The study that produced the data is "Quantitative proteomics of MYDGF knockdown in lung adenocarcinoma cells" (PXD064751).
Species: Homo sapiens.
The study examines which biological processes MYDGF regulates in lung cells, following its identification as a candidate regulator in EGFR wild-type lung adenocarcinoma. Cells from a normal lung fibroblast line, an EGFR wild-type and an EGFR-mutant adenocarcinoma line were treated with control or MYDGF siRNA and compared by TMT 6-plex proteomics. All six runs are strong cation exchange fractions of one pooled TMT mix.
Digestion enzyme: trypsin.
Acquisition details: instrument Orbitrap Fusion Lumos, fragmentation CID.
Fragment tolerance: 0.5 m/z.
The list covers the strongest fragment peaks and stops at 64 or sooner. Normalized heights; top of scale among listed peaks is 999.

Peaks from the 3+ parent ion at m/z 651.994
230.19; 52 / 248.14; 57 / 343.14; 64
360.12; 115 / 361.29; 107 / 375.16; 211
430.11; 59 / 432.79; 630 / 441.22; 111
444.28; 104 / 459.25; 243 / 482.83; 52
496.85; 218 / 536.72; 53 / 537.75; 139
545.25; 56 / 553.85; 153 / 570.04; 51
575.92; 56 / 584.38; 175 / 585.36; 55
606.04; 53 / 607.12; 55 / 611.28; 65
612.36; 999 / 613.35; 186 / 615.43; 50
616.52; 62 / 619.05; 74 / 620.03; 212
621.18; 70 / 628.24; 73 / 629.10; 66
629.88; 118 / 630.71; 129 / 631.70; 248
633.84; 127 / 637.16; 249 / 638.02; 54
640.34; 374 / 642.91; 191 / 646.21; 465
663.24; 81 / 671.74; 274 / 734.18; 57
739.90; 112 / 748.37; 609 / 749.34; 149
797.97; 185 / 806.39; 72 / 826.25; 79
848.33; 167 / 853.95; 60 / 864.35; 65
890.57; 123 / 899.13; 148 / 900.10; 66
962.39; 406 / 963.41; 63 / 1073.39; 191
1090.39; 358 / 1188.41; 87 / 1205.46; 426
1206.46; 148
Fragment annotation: 360.12 = y3 +GQR, 459.25 = y4 +V, 230.19 = y4^2+, 848.33 = y7 +DYE[Dehydrated], 962.39 = y8 +N, 1090.39 = y9 +Q, 1205.46 = y10 +D, 671.74 = y11^2+ +H, 806.39 = y14^2+ +TPA, 444.28 = b2 +[TMT6plex]-IT, 612.36 = b4 +PA, 375.16 = b5^2+ +H, 864.35 = b6 +D, 432.79 = b6^2+, 496.85 = b7^2+ +Q, 553.85 = b8^2+ +N, 611.28 = b9^2+ +D, 748.37 = b11^2+ +YE[Dehydrated], 797.97 = b12^2+ +V, 826.25 = b13^2+ +G, 890.57 = b14^2+ +Q, 441.22 = y4-H2O, 1073.39 = y9-NH3, 536.72 = y9-H2O^2+, 1188.41 = y10-NH3, 584.38 = a4, 663.24 = y11-NH3^2+ or y11-H2O^2+, 646.21 = precursor-H2O^3+, 613.35 = b4 isotope, 963.41 = y8 isotope, 1206.46 = y10 isotope
Likeliest peptide: [TMT6plex]-ITPAHDQNDYE[Dehydrated]VGQR - leaning, 65%; [TMT6plex]-ITPAHDQND[Dehydrated]YEVGQR - doubtful, 20%
Protein match: Valine--tRNA ligase (VARS1, P26640); Protein positions: 592-606; Protein's organism: Homo sapiens; Measured neutral mass: 1952.960 Da